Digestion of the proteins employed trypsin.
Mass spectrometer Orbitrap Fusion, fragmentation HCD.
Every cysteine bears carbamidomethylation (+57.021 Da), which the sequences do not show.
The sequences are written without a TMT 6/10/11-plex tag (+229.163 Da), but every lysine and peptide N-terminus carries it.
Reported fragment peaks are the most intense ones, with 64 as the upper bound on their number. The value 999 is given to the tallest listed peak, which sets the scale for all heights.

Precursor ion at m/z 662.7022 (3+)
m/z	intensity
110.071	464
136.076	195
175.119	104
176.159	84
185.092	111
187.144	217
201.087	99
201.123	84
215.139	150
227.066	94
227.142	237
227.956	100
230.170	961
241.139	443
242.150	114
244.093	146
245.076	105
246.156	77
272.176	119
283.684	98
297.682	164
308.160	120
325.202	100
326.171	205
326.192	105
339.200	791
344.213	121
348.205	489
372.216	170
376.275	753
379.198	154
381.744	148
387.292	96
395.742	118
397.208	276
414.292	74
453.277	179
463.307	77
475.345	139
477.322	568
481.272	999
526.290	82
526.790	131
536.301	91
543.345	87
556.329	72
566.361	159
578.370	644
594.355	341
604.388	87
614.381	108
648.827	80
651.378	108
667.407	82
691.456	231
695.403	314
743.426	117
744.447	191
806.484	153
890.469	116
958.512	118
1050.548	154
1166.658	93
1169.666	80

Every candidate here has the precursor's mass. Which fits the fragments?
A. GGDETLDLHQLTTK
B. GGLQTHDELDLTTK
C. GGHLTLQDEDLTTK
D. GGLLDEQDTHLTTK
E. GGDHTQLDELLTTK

Best fit: C
How many b and y ions match? 5 for A, 6 for B, 14 for C, 5 for D and 5 for E.

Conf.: 99%
Identified fragments: 110.071 = H immonium, 187.144 = internal LT-CO, 215.139 = internal LT, 227.066 = internal DE-H2O, 230.170 = cleaved tag, 241.139 = b3^2, 242.150 = internal LQ, 244.093 = internal QD, 245.076 = internal DE, 297.682 = b4^2, 339.200 = b5-H2O^2, 344.213 = b2, 348.205 = b5^2, 376.275 = y1, 395.742 = b6-H2O^2, 453.277 = a3, 477.322 = y2, 481.272 = b3, 526.290 = b8^2, 566.361 = a4, 578.370 = y3, 594.355 = b4, 667.407 = a5, 691.456 = y4, 695.403 = b5, 806.484 = y5, 1050.548 = y7